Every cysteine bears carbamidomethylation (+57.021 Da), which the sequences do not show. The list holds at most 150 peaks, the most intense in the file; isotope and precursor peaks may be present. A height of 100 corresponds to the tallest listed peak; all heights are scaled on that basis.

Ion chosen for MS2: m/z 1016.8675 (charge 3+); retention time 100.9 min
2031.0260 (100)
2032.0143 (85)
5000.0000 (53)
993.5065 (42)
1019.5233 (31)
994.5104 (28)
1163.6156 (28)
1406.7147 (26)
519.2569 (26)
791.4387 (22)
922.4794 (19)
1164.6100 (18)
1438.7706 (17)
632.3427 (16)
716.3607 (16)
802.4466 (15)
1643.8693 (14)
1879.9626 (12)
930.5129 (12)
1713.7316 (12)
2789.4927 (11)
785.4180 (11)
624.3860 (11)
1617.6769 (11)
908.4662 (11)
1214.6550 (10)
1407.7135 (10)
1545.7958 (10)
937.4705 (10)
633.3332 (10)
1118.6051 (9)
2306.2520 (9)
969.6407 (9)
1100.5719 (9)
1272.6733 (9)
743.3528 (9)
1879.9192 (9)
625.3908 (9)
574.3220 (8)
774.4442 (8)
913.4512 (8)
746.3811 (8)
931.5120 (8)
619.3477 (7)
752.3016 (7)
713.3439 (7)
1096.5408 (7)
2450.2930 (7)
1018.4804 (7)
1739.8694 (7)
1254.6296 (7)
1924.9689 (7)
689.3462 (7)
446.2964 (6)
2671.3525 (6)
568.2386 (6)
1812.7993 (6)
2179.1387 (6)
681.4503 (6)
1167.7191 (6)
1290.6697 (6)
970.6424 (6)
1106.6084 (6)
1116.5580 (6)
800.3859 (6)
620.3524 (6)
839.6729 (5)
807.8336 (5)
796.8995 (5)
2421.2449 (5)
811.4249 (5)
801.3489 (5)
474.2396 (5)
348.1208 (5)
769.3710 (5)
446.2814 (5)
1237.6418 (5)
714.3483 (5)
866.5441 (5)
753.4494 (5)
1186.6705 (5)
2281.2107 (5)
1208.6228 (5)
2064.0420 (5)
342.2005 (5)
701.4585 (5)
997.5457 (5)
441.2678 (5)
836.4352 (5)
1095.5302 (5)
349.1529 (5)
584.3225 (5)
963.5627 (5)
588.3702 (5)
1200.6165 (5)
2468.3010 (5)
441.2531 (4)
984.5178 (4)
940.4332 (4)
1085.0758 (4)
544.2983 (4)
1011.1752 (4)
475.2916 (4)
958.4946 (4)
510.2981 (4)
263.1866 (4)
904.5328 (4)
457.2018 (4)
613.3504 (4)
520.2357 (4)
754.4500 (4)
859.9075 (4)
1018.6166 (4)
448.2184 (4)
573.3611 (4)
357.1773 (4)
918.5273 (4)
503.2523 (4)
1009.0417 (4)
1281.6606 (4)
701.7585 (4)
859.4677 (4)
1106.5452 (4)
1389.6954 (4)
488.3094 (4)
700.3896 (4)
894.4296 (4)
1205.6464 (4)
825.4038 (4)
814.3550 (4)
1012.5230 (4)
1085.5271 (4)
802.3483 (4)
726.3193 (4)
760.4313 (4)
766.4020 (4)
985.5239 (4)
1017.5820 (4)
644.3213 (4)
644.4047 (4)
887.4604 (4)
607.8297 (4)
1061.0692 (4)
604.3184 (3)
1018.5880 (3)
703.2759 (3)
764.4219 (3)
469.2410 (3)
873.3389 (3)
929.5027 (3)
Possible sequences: {"AGLNYIGLQGNIGCLVNGAGLAMATMDIIK": "90%"}
PTMs: only the fixed ones; Calculated monoisotopic mass: 3047.5606 Da; Error: +6.6 ppm; Explained intensity: 25%; Bond coverage: 13 of 29; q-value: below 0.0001; Observed mass: 3047.581 Da
Peak labels:
mz,ion
342.2005,internal DII
348.1208,internal TMD
448.2184,internal GLNY
488.3094,y4
519.2569,b5
619.3477,y5
620.3524,y5 M+1
632.3427,b6
785.4180,b8-NH3
791.4387,y7
802.4466,b8
922.4794,y8
930.5129,b9
931.5120,b9 M+1
993.5065,y9
994.5104,y9 M+1
1011.1752,prec-NH3³⁺
1106.6084,y10
1163.6156,y11
1164.6100,y11 M+1
1200.6165,y24-NH3²⁺
1214.6550,b12
1254.6296,b13-NH3
1643.8693,b16
1739.8694,b17-H2O
1924.9689,b20-H2O

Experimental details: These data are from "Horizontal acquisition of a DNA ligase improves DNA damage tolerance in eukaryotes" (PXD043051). Source species: Adineta vaga. The sample: material: whole animal soluble protein extract. Digest: trypsin. MS/MS acquired on timsTOF Pro.